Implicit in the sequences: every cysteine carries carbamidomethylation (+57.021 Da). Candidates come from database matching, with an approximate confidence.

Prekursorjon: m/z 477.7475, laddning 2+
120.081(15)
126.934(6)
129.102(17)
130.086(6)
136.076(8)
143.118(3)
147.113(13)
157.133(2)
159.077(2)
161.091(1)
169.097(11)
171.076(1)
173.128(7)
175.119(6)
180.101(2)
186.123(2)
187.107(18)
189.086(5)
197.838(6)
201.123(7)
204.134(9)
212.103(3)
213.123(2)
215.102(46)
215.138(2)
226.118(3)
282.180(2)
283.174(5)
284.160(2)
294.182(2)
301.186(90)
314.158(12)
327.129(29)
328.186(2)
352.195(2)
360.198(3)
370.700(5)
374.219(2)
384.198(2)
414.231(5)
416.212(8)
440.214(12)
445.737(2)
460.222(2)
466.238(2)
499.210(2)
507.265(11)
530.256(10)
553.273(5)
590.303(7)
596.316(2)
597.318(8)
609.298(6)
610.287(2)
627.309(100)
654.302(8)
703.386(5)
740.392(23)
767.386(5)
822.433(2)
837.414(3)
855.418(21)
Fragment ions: 147.113 y1 +K; 204.134 y2 +G; 301.186 y3 +P; 416.212 y4 +D; 530.256 y5 +N; 627.309 y6 +P; 314.158 y6(2+); 740.392 y7 +L; 370.700 y7(2+); 855.418 y8 +D; 215.102 b2 +VD; 328.186 b3 +L; 654.302 b6 +PND; 129.102 y1-18; 130.086 y1-17; 186.123 y2-18; 283.174 y3-18; 284.160 y3-17; 609.298 y6-18; 610.287 y6-17; 837.414 y8-18; 187.107 a2; 212.103 internal PN; 327.129 internal PND; 440.214 internal DLPN
ID: VDLPNDPGK
Match confidence: almost certain
Modified residues: none
Calculated monoisotopic mass: 953.4818 Da
Error: -1.4 ppm
Cleavages seen: 8 of 8
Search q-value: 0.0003
Organism: Stylophora pistillata
Observed mass: 953.480 Da
Stretches of unproven order: none

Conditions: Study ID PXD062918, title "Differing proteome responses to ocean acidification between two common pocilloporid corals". Sample source (organism): Stylophora pistillata. The sample: material: whole body tissue; treatment: seawater pCO2 ~940 ppm; time: 62 days; medium: seawater at 28 C; method: Q Exactive HF, label-free. The peptides come from proteins digested with trypsin. Precursors were fragmented using HCD.